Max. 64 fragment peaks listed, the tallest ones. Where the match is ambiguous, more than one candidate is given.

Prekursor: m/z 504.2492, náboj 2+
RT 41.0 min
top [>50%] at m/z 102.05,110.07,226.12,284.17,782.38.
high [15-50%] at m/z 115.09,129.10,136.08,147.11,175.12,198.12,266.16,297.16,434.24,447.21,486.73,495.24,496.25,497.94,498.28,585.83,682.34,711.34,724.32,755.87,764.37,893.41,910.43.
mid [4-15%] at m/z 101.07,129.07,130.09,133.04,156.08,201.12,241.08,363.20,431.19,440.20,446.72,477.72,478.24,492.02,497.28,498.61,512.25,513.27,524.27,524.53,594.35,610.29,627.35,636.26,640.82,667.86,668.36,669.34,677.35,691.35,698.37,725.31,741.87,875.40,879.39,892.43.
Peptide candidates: {"PQATNPDHK": "high, 99%"}
Molecular formula: C42H66N14O15
Monoisotopic mass: 1006.4832 Da
Precursor error: +0.6 ppm
Share of listed intensity explained: 58%
Backbone bonds with an ion: 7 of 8
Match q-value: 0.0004
Measured neutral mass: 1006.484 Da
Cleavage: one end was not made by the enzyme
Annotated peaks: 101.07 (Q immonium); 110.07 (H immonium); 129.10 (y(1)-H2O); 130.09 (y(1)-NH3); 147.11 (y(1)); 198.12 (a(2)); 226.12 (b(2)); 266.16 (y(2)-H2O); 284.17 (y(2)); 297.16 (b(3)); 431.19 (b(8)++); 446.72 (y(8)-H2O++); 447.21 (y(8)-NH3++); 478.24 (y(4)-H2O); 495.24 (p-H2O++); 496.25 (y(4)); 512.25 (b(5)); 610.29 (y(5)); 711.34 (y(6)); 724.32 (b(7)); 764.37 (y(7)-H2O); 782.38 (y(7)); 892.43 (y(8)-H2O); 893.41 (y(8)-NH3); 910.43 (y(8))

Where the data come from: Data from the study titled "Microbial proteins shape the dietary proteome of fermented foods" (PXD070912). Digestion was done with trypsin. Fragmentation by HCD; spectra measured on Orbitrap Exploris 480.